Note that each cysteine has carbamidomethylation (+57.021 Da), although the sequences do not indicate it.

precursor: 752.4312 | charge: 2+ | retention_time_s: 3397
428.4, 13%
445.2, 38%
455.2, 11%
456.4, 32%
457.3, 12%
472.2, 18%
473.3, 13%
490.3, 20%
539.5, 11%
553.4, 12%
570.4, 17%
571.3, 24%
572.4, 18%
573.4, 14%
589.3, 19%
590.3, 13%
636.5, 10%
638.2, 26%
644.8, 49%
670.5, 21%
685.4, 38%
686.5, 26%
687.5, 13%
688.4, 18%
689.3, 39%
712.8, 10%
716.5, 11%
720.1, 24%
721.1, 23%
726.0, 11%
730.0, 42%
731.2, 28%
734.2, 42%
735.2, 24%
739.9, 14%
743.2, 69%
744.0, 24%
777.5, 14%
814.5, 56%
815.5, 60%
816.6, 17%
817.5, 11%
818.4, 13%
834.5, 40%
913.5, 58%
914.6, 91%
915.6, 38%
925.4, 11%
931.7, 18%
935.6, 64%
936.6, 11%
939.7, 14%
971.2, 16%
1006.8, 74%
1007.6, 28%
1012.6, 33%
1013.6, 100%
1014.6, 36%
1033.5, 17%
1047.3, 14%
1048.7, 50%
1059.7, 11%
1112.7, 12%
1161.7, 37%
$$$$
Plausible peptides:
1. GTAILITGGFKPSNK [0.99]
Elemental formula: C68H114N18O20
Monoisotopic mass: 1502.8457 Da
Bonds covered: 7 of 14
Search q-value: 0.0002
Species: Staphylococcus aureus
Measured neutral mass: 1502.848 Da
Assignments:
428.4  a5
445.2  y4
456.4  b5
457.3  b5 isotope
573.4  y5
670.5  b7
743.2  prec-H2O 2+
777.5  y7
834.5  y8
913.5  b10-H2O
935.6  y9
936.6  y9 isotope
1048.7  y10
1059.7  b11
1161.7  y11

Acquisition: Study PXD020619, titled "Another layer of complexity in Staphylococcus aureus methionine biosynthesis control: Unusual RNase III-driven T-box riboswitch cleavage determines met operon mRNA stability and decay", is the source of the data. Origin (species): Staphylococcus aureus subsp. aureus str. Newman. Sample conditions: strain: Newman; material: cells; medium: chemically defined medium without methionine; treatment: methionine addition after methionine deprivation; dose: 10 mM methionine; time: 60 min after methionine addition; method: Orbitrap Elite, label-free. enzyme=trypsin. These are CID spectra. Low-resolution MS/MS; allow 0.5 m/z on fragment masses.